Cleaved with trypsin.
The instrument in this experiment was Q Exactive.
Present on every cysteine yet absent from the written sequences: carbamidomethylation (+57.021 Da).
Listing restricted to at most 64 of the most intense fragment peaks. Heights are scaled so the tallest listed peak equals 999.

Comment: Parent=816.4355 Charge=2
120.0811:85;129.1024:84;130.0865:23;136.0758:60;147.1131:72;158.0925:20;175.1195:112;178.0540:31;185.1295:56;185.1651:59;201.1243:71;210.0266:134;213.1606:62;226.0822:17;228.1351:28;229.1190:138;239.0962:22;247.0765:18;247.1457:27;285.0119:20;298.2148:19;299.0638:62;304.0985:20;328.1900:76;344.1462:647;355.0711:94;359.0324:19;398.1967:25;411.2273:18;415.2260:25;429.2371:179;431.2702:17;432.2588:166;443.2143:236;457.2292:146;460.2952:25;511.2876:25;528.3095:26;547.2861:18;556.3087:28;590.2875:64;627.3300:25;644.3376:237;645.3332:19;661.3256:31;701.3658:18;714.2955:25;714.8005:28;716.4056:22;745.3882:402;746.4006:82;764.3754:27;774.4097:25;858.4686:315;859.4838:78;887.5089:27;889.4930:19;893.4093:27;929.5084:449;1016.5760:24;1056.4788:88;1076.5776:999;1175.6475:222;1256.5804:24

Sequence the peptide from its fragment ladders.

The uncharged mass of the precursor at m/z 816.4355 (2+) is 1630.856 Da.

In the y series, reading runs from the C-terminus and begins at water plus a proton (19.018):
y1 175.1195: +156.1017 = R
y 432.2588: +257.1393 = a gap, perhaps E + K, or R + T
y 547.2861: +115.0273 = D
y 644.3376: +97.0515 = P
y 745.3882: +101.0506 = T
y 858.4686: +113.0804 = L/I
y 929.5084: +71.0398 = A
y 1076.5776: +147.0692 = F
y 1175.6475: +99.0699 = V
Taking the last y ion from MH+ leaves 456.22 = residues not identified by this step

With a proton (1.007) as the starting point, the b ladder from the N-terminus reads:
b2 229.1190: +228.1117 = a gap, perhaps D + L/I, or E + V, or M + P
b3 344.1462: +115.0272 = D
b4 457.2292: +113.0830 = L/I
b 774.4097: +317.1805 = residues not identified by this step

What the steps support is [228.1117 Da]DLVFALTPD[257.1393 Da]R; they leave the rest open. I and L are not distinguished.

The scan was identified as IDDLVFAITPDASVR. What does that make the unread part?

- ID: calculated 228.111, observed 228.1117
- ASV: calculated 257.138, observed 257.1393
Whole peptide: calculated 1630.857 Da, measured 1630.856.

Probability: 99%
Assigned peaks:
imm F	120.0811
y1-NH3	158.0925
y1	175.1195
internal AI	185.1295
internal LV-CO	185.1651
a2	201.1243
internal LV	213.1606
b2	229.1190
internal VF	247.1457
internal DLV	328.1900
b3	344.1462
a4	429.2371
internal LVFA	431.2702
y4	432.2588
internal DDLV	443.2143
b4	457.2292
y5	547.2861
y6	644.3376
y7	745.3882
b7	774.4097
y8	858.4686
y9	929.5084
y10	1076.5776
y11	1175.6475